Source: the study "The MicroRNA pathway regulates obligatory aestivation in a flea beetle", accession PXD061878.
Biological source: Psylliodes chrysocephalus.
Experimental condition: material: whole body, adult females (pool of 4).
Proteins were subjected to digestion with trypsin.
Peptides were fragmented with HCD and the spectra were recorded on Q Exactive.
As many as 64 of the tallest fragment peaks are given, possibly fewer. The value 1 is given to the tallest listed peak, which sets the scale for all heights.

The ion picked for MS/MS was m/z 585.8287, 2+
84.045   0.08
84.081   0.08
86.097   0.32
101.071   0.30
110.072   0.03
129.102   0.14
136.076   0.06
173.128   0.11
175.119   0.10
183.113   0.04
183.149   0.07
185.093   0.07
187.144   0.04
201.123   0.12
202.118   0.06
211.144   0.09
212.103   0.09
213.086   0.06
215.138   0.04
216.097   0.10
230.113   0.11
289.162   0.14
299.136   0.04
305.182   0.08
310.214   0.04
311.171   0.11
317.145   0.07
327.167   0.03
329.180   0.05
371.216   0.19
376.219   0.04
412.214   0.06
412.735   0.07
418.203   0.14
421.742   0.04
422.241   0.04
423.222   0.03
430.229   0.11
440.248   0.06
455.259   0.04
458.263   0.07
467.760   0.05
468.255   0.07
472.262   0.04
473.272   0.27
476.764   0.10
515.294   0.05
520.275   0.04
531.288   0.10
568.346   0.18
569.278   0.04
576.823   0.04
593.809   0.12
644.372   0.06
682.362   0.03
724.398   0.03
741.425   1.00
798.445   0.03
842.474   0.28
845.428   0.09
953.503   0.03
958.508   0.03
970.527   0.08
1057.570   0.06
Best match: LSQTPLIENR (0.99)
Theoretical neutral mass: 1169.6404 Da
Share of listed intensity explained: 70%
Bond coverage: 9 of 9
Protein match: Uncharacterized protein (PSYICH_LOCUS14928, A0A9P0GMS7)
Residues: 1354-1363
Protein's organism: Psylliodes chrysocephalus
Residues whose order the peaks leave open: none
Fragment matches: y1 = 175.119, y2 = 289.162, y3 = 418.203, y4 = 531.288, y5 = 644.372, y6 = 741.425, y6++ = 371.216, y7 = 842.474, y7++ = 421.742, y8 = 970.527, y9 = 1057.570, b2 = 201.123, b3 = 329.180, b4 = 430.229, y6-NH3 = 724.398, y7-H2O++ = 412.735, y8-NH3 = 953.503, y8-H2O++ = 476.764, y9-H2O++ = 520.275, b2-H2O = 183.113, b3-H2O = 311.171, a2 = 173.128, parent-H2O++ = 576.823, PL-CO internal = 183.149, QT-CO internal = 202.118, PL internal = 211.144, QT-H2O internal = 212.103, SQ internal = 216.097, QT internal = 230.113, SQT-H2O internal = 299.136, SQT internal = 317.145, QTP internal = 327.167, QTPL internal = 440.248, imm(E-H2O) = 84.045, imm(L/I) = 86.097, imm(Q) = 101.071, y7++ iso1 = 422.241
Probably co-isolated: LTIYIQEHR, charge 2, m/z 586.83; its peaks: b2 = 215.138, y4 = 569.278, y5 = 682.362, y6 = 845.428, y7 = 958.508